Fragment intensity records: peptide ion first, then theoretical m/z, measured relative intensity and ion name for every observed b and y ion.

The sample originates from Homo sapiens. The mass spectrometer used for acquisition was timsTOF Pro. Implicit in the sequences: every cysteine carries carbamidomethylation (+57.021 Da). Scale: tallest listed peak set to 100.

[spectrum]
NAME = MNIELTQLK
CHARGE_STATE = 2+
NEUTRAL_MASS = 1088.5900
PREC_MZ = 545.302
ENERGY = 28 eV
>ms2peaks
246.0907(54) "b2";359.1747(55) "b3";488.2173(24) "b4";489.3031(71) "y4";602.3872(14) "y5";702.3491(62) "b6";731.4298(100) "y6";844.5139(73) "y7"

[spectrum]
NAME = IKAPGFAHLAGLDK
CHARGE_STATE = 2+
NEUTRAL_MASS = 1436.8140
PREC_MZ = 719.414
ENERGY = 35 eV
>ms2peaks
242.1863(83) "b2";313.2234(100) "b3";503.2824(12) "y5";616.3665(58) "y6";824.4625(62) "y8";1028.5524(38) "y10";1125.6051(48) "y11";1196.6422(71) "y12";1324.7372(27) "y13"

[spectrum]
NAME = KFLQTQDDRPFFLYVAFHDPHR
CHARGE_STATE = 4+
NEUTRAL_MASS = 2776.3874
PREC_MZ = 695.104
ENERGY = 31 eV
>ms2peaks
389.2547(100) "b3";404.6961(67) "y6^2";409.2306(38) "y3";440.2146(73) "y7^2";524.2576(72) "y4";566.7909(25) "b9^2";661.3165(18) "y5";688.8515(20) "b11^2";808.3849(26) "y6";818.9277(63) "b13^2";
861.4465(24) "b7";879.4220(9) "y7";900.4594(44) "b14^2";901.4679(49) "y14^2";949.9936(23) "b15^2";978.4904(9) "y8";985.5121(59) "b16^2";1131.0480(41) "y18^2";1548.7747(17) "y12"

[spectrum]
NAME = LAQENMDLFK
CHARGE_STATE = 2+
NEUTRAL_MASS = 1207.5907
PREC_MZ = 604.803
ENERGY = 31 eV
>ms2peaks
185.1284(92) "b2";294.1812(100) "y2";313.1870(67) "b3";407.2653(73) "y3";442.2296(36) "b4";522.2922(71) "y4";556.2725(52) "b5";653.3327(81) "y5";767.3756(92) "y6";802.3400(14) "b7";
896.4182(75) "y7";1024.4768(35) "y8";1095.5139(52) "y9"

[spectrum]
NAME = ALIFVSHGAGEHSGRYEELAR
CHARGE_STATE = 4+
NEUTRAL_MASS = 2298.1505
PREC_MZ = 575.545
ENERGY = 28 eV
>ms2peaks
185.1284(40) "b2";298.2125(78) "b3";359.2401(81) "y3";488.2827(48) "y4";497.2592(60) "y8^2";540.7753(53) "y9^2";610.3146(31) "b12^2";702.3367(24) "y12^2";737.8553(40) "y13^2";766.3660(69) "y14^2";
834.8955(100) "y15^2";878.4115(91) "y16^2";927.9457(13) "y17^2";953.5203(24) "b10"

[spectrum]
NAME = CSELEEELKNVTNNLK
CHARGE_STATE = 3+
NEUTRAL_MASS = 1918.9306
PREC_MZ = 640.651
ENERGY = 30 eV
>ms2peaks
377.1125(68) "b3";488.2827(23) "y4";589.3304(54) "y5";651.3566(100) "y11^2";688.3988(21) "y6";715.8779(63) "y12^2";802.4418(58) "y7";836.9412(68) "y14^2";877.3244(22) "b7";930.5367(22) "y8";
1172.6633(34) "y10";1232.5464(22) "b10"